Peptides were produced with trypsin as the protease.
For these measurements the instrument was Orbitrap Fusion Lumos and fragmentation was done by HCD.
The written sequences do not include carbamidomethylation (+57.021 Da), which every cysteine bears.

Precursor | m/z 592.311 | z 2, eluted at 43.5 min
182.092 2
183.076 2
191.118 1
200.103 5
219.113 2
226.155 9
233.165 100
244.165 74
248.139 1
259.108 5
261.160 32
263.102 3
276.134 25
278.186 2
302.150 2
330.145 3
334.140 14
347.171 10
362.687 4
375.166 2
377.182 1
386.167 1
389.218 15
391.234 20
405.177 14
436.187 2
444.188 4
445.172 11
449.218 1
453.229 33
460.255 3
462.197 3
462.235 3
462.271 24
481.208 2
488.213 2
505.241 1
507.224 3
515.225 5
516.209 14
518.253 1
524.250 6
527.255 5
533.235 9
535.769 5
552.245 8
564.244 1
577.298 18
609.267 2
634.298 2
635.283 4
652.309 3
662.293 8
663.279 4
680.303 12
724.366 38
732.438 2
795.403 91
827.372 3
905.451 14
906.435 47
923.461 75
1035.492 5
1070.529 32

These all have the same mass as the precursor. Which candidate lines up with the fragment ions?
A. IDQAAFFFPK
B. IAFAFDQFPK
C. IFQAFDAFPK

Option: C; peptide: IFQAFDAFPK. How many b and y ions does each candidate match? 4 for A, 4 for B and 14 for C.

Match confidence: high, 99%
Identified fragments:
internal AF-CO 191.12
internal QA 200.10
internal AF 219.11
y2-H2O+ 226.16
a2+ 233.17
y2+ 244.17
internal FQ-CO 248.14
b2+ 261.16
internal FD 263.10
internal FQ 276.13
internal AFD 334.14
internal FQA 347.17
y6++ 362.69
b3+ 389.22
y3+ 391.23
internal AFDA 405.18
y8-H2O++ 453.23
b4+ 460.26
internal QAFD 462.20
y8++ 462.24
y4+ 462.27
internal FDAF 481.21
y9-NH3++ 527.26
y9++ 535.77
y5+ 577.30
y6+ 724.37
y7+ 795.40
y8-H2O+ 905.45
y8-NH3+ 906.44
y8+ 923.46
y9+ 1070.53